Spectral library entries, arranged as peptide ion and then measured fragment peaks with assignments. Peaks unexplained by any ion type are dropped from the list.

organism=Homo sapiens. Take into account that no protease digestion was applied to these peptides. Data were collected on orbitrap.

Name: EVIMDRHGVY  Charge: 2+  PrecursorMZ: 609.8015
86.096 43 imm. L/I
102.056 4 a1
104.053 3 imm. M
110.072 8 imm. H
136.076 8 imm. Y
182.081 18 y1
185.165 3 int(VI-CO)
195.088 2 int(HG)
201.124 88 a2
211.108 11 b2-H2O
213.159 2 int(VI)
229.119 51 b2
281.150 2 y2
324.192 5 b3-H2O
342.201 9 b3
360.156 3 int(IMD)
403.178 1 int(MDR)
439.201 1 y7++
475.229 4 y4
516.256 1 int(IMDR)
545.278 2 y9++
631.331 17 y5
726.357 4 b6-H2O
729.334 1 y6-NH3
744.366 7 b6
746.359 29 y6
853.439 1 a7
860.376 2 y7-NH3
863.422 11 b7-H2O
877.400 86 y7
881.425 4 b7
920.437 26 b8-H2O
938.450 18 b8
973.470 1 y8-NH3
990.480 100 y8
1009.521 6 a9
1019.511 5 b9-H2O
1037.521 4 b9
1089.545 1 y9
Conf.: 99%

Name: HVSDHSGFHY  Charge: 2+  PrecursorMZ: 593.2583
110.072 100 imm. H
136.076 2 imm. Y
209.140 70 a2
237.135 44 b2
285.135 1 int(FH)
301.130 3 y2-H2O
319.141 21 y2
342.154 1 int(GFH)
427.156 1 int(SDHS)
429.187 3 int(HSGF)
439.195 6 b4
502.721 2 b9++
523.230 5 y4
548.257 1 a5
576.256 2 b5
584.253 1 p-H2O++
610.265 7 y5
702.305 1 b7-H2O
720.305 2 b7
747.319 15 y6
839.379 12 a8
849.361 3 b8-H2O
862.341 2 y7
867.374 18 b8
931.369 2 y8-H2O
949.379 36 y8
1030.432 1 y9-H2O
1048.444 8 y9
1185.510 16 p
Conf.: 99%

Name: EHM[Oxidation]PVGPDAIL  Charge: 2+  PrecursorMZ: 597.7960
84.044 11 imm. E-H2O
86.097 100 imm. L/I
102.055 6 a1
110.072 3 imm. H
132.102 8 y1
245.187 7 y2
267.109 2 b2
270.108 14 int(GPD)
341.145 8 int(GPDA)
396.134 8 b3-H2O
414.146 15 b3
475.709 2 b9++
537.270 4 int(PVGPDA)
592.250 7 b5-H2O
610.262 6 b5
649.272 4 b6-H2O
667.282 5 b6
861.355 4 b8-H2O
879.359 9 b8
886.399 14 b9-CH4SO
932.385 4 b9-H2O
950.401 41 b9
Conf.: 99%

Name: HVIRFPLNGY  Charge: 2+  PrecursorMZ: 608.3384
86.097 12 imm. L/I
87.056 2 imm. N
110.072 100 imm. H
120.081 26 imm. F
136.076 21 imm. Y
144.076 1 int(NG-CO)
172.072 4 int(NG)
182.081 14 y1
209.140 81 a2
228.134 1 int(LN)
237.135 48 b2
239.104 11 y2
325.190 2 int(PLN)
327.200 4 b5++
332.210 5 b3-H2O
335.136 3 y3-H2O
336.120 3 y3-NH3
350.219 2 b3
353.146 3 y3
432.266 4 b7++
506.321 7 b4
517.801 2 b9++
546.260 3 y5-NH3
563.293 7 y5
599.827 3 p-NH3++
625.396 2 a5
636.367 2 b5-NH3
653.393 7 b5
710.357 2 y6
750.451 4 b6
835.532 9 a7
863.524 14 b7
866.451 6 y7
962.515 16 y8-NH3
977.566 14 b8
979.538 94 y8
1034.587 4 b9
1061.575 10 y9-NH3
1078.609 39 y9
Conf.: 99%

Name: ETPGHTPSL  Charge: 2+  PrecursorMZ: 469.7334
70.066 51 imm. P
74.061 11 imm. T
84.045 12 imm. E-H2O
86.097 88 imm. L/I
102.056 18 a1
110.072 23 imm. H
132.102 44 y1
155.082 1 int(PG)
157.098 2 int(PS-CO)
171.113 5 int(TP-CO)
185.093 69 int(PS)
195.090 2 int(GH)
199.107 2 int(TP)
201.124 5 y2-H2O
203.103 44 a2
213.087 33 b2-H2O
219.134 14 y2
221.104 2 int(HT-H2O)
231.098 18 b2
239.115 10 int(HT)
292.141 11 int(PGH)
316.187 19 y3
393.189 55 int(TPGH)
399.225 2 y4-H2O
417.235 8 y4
504.221 5 b5-H2O
536.281 5 y5-H2O
554.288 2 y5
577.274 11 int(PGHTPS)
593.306 3 y6-H2O
605.272 14 b6-H2O
611.315 2 y6
690.357 55 y7-H2O
708.367 100 y7
789.353 5 b8-H2O
Conf.: 99%

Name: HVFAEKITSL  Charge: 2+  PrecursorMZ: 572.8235
84.044 18 imm. E-H2O
84.082 21 imm. K-NH3
86.097 82 imm. L/I
102.055 19 imm. E
110.072 67 imm. H
120.081 100 imm. F
132.102 4 y1
189.087 14 int(TS)
197.129 6 int(IT-H2O)
201.124 37 y2-H2O
209.140 83 a2
215.140 12 int(IT)
219.112 6 int(FA)
219.134 10 y2
237.135 65 b2
366.192 8 b3-H2O
384.201 5 b3
455.241 7 b4
584.284 8 b5
712.382 9 b6
908.510 10 y8
Conf.: 99%